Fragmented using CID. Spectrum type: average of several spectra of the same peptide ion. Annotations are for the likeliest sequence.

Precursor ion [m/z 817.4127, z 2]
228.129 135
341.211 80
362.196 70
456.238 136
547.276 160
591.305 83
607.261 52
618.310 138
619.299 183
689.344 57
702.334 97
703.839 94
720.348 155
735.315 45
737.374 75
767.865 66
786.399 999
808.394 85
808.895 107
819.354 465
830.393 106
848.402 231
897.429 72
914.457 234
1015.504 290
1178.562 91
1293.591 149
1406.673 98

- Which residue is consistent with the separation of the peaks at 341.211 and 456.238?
  The separation is 115.027, consistent with aspartate (D) at residue mass 115.027.

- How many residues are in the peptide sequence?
  The peptide is 15 residues long.

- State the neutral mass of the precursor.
  The calculation (m/z − 1.00728) × 2 returns 1632.811 Da.

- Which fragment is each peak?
  362.196 y3 | 547.276 y5 | 618.310 y6 | 689.344 y7 | 786.399 y8 | 914.457 y9 | 1015.504 y10 | 1178.562 y11 | 1293.591 y12 | 1406.673 y13 | 703.839 y13++ | 767.865 y14++ | 228.129 b2 | 341.211 b3 | 456.238 b4 | 619.299 b5 | 720.348 b6 | 848.402 b7 | 897.429 y9-NH3 | 702.334 b6-H2O | 830.393 b7-H2O | 591.305 a5 | 808.394 prec-H2O++ | 808.895 prec-NH3++

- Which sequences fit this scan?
  * VQIDYTQPAAGQSQK	99%